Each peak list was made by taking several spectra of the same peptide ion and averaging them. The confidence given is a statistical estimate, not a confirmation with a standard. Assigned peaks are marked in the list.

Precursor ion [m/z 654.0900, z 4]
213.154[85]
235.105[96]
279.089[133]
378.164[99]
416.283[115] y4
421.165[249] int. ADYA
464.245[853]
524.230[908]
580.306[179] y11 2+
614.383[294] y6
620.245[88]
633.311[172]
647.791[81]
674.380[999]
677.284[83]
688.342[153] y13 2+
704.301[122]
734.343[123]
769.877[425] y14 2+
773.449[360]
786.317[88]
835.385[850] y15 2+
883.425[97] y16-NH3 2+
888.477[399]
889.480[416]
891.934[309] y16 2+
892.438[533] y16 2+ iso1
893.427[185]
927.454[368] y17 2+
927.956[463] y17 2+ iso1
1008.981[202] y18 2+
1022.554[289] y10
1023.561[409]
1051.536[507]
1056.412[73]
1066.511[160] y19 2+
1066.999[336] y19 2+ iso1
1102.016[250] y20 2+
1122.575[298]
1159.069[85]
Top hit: VVVLADYAIMYESHPSSHPTVAVK - 0.99
Elemental formula: C119H185N29O35S; Intensity explained: 44%; Residues the ladder does not order: V1-L4, E12-S13, P15-H18, P19-T20, V21-K24

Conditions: This one is from Zea mays. The method of fragmentation was CID.